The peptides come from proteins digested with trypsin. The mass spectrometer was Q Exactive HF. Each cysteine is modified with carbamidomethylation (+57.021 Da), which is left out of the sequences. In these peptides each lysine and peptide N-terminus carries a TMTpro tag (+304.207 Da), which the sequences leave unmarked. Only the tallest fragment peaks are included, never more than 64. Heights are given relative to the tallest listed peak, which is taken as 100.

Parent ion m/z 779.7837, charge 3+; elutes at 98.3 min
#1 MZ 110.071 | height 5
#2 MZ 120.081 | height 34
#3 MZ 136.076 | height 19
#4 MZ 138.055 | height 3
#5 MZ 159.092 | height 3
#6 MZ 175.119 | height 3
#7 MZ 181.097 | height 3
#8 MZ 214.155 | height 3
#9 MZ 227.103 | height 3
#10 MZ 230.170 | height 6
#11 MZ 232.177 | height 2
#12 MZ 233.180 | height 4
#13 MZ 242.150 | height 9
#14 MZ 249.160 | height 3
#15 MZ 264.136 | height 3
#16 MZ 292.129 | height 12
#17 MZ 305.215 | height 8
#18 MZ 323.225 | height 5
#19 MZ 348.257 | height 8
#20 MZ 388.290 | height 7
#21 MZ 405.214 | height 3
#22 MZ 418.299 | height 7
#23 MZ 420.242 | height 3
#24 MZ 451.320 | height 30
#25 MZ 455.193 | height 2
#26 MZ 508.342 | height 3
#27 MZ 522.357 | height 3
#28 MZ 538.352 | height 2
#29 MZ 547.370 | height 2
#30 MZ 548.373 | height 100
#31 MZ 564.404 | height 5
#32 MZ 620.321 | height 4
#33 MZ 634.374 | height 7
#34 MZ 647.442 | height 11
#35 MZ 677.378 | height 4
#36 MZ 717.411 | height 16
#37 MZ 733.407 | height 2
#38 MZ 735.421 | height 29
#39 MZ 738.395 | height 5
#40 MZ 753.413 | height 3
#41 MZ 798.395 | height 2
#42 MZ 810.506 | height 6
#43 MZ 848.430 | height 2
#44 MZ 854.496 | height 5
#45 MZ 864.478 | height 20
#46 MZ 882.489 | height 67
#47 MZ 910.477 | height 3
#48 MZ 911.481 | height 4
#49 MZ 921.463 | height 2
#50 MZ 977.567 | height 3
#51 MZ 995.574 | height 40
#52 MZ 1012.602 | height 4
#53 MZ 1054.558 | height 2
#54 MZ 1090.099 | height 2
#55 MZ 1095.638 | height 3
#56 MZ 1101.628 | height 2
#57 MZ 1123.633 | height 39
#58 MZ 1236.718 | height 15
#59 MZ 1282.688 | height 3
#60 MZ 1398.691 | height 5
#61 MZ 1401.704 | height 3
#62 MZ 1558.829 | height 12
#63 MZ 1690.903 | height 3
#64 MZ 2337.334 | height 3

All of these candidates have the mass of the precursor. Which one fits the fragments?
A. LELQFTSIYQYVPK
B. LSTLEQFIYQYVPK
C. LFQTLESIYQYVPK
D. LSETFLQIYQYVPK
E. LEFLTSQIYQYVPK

Choice D (LSETFLQIYQYVPK). b and y ions matched to peaks: 9 for A, 9 for B, 9 for C, 13 for D and 10 for E.

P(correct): 99%
Assignments:
451.320: y1
548.373: y2
647.442: y3
810.506: y4
1101.628: y6
418.299: b1
634.374: b3
735.421: b4
882.489: b5
995.574: b6
1123.633: b7
1236.718: b8
1690.903: b11
717.411: b4-H2O
864.478: b5-H2O
977.567: b6-H2O
854.496: a5
1095.638: a7
2337.334: parent
214.155: int. LQ-CO
242.150: int. LQ
264.136: int. YQ-CO
292.129: int. YQ
405.214: int. QIY
455.193: int. YQY
120.081: immonium F
136.076: immonium Y
305.215: tag ion